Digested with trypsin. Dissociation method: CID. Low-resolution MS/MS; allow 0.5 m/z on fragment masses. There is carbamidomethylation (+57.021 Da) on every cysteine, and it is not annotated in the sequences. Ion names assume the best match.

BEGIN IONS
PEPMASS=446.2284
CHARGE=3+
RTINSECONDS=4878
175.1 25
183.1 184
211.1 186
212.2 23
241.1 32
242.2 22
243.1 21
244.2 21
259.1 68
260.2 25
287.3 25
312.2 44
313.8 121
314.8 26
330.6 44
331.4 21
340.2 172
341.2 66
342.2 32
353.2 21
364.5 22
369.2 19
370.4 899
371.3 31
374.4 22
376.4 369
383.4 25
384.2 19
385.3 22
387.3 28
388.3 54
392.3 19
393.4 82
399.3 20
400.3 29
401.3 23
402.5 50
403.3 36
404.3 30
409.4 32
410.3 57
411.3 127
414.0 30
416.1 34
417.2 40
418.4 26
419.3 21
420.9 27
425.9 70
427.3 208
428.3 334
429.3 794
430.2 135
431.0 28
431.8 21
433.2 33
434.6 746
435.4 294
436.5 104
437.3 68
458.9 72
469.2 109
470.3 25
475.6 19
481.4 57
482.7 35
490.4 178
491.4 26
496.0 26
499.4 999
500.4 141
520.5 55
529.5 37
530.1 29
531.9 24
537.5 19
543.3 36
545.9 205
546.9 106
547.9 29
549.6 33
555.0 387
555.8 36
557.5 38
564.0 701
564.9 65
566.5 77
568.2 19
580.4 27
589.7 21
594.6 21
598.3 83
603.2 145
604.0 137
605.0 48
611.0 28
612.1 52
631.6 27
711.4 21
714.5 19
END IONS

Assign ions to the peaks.
183.1 a2+ | 211.1 b2+ | 313.8 y5++ | 340.2 b3+ | 370.4 y6++ | 376.4 y9+++ | 388.3 y3+ | 434.6 y7++ | 469.2 b4+ | 470.3 b4+ 13C | 490.4 y8-H2O++ | 499.4 y8++ | 564.0 y9++ | 598.3 b5+ | 711.4 b6+

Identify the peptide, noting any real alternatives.
1. (pyro)-QVEEELTHLQK [very likely]

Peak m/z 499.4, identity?
The signal at m/z 499.4 corresponds to y8++, namely the last 8 residues (EELTHLQK), charge 2+.

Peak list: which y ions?
y3, y5, y6, y7, y8 and y9.

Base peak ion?
The m/z 499.4 peak is y8++, meaning the last 8 residues (EELTHLQK), charge 2+.

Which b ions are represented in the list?
b2, b3, b4, b5 and b6.